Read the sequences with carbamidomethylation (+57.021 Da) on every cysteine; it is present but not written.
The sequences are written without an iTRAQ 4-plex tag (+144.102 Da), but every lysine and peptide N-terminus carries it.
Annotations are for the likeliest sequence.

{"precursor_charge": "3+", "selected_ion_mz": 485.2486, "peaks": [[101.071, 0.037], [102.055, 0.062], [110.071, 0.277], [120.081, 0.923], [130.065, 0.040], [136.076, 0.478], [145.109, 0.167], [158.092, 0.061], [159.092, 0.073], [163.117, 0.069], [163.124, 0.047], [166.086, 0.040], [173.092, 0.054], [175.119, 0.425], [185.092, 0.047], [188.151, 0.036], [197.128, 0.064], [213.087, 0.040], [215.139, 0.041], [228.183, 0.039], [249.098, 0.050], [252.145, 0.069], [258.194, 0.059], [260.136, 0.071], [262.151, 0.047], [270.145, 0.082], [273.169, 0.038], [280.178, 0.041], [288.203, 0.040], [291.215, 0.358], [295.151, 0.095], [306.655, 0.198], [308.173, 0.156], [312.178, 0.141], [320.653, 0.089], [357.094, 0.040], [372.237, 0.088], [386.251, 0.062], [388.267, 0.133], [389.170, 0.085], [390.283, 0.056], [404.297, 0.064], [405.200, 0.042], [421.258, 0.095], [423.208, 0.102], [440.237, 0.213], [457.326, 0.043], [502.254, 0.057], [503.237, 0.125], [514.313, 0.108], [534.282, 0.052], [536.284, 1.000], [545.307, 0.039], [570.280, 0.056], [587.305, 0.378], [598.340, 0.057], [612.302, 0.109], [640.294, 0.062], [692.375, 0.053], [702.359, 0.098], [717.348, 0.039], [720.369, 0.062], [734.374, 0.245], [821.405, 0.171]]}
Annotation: 536.284 b3+, 120.081 imm. F, 136.076 imm. Y, 175.119 y1+, 587.305 y4+, 110.071 imm. H, 734.374 y5+, 440.237 y3+, 821.405 y6+, 145.109 tag ion, 308.173 b1+, 312.178 y2+, 423.208 y3-NH3+, 702.359 b5-H2O+, 295.151 y2-NH3+, 421.258 b2+, 720.369 b5+, 158.092 y1-NH3+, 570.280 y4-NH3+, 692.375 a5+, 185.092 internal PS, 280.178 a1+, 213.087 internal DP, 717.348 y5-NH3+, 101.071 imm. Q
Potential peptides:
#1 YLDPSFFQHR - 99%
Modified residues: only the fixed ones; Calculated mass: 1452.7272 Da; Precursor error: -2.2 ppm; Explained intensity: 65%; Source protein: Transmembrane 9 superfamily member 3 (Tm9sf3, Q9ET30); Position in protein: 209-218; Taxon: Mus musculus; Residues whose order the peaks leave open: none

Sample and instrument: The biological material was derived from Mus musculus. The sample: material: sperm; itraq mix: Cmtm4 knockout and wild type. Cleaved with trypsin. The peptides were measured on Q Exactive.